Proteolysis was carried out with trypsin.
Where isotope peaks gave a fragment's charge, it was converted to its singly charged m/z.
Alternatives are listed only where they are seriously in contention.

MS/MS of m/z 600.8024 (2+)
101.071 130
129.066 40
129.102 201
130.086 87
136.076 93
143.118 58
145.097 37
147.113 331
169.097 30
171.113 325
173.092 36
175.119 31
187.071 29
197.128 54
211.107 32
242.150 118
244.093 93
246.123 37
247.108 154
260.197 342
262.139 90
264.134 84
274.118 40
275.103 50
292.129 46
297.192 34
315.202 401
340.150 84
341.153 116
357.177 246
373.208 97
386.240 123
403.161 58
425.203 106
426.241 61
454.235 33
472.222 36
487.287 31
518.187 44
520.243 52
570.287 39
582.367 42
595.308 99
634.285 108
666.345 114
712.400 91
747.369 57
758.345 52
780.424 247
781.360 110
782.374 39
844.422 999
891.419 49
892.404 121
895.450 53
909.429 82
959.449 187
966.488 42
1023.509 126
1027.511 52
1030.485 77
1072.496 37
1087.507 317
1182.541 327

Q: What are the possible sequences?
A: IGADPINM(+15.99)PEK
Probability correct: 99%
Competing matches: none close

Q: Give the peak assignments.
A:
844.422 y7
147.113 y1
171.113 b2
1087.507 y10
780.424 y7-CH4SO
357.177 b4
129.102 y1-H2O
959.449 y8
101.071 int(GA-CO)
1023.509 y10-CH4SO
242.150 b3
634.285 y5
373.208 y3
244.093 int(GAD)
130.086 y1-NH3
1030.485 y9
143.118 a2
747.369 y6
895.450 y8-CH4SO
520.243 y4
966.488 y9-CH4SO
129.066 int(GA)
570.287 y5-CH4SO
472.222 int(PINM(+15.99))
187.071 int(AD)

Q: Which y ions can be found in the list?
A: y1, y3, y4, y5, y6, y7, y8, y9 and y10.